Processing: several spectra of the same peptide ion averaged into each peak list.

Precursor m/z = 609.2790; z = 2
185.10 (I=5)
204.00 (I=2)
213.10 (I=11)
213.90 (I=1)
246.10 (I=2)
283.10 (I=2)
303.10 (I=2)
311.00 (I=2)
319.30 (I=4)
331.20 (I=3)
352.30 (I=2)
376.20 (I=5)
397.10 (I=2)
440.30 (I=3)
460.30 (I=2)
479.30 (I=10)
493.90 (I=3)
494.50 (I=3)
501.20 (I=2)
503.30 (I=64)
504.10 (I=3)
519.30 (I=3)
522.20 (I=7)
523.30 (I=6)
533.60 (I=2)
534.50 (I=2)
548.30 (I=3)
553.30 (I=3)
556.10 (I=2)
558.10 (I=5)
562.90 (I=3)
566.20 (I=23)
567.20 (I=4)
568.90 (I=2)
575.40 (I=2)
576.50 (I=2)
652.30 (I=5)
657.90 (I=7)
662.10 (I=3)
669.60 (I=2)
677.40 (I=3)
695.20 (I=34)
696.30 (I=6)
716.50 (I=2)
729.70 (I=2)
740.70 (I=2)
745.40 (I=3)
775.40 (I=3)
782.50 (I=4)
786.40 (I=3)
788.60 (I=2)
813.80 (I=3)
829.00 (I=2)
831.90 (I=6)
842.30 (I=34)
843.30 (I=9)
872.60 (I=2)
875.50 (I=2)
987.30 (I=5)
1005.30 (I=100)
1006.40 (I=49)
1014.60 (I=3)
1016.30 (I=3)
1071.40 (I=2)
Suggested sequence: LVYFESC(cam)DGK
Estimated probability: 0.99
Elemental formula: C54H80N12O18S
Calculated monoisotopic mass: 1216.5434 Da
Backbone bonds with an ion: 7 of 9
Order taken from the database: L1-V2, C7-D8
Fragment assignments:
1005.30	y8
503.30	y8++
1006.40	y8 isotope
695.20	y6
842.30	y7
566.20	y5
213.10	b2
479.30	y4
843.30	y7 isotope
523.30	b4
696.30	y6 isotope
185.10	a2
376.20	b3
652.30	b5
987.30	y8-H2O
567.20	y5 isotope
204.00	y2
1071.40	b9

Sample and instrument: This sample is of Schizosaccharomyces pombe origin. The fragmentation method was CID. Low-resolution MS/MS; allow 0.5 m/z on fragment masses.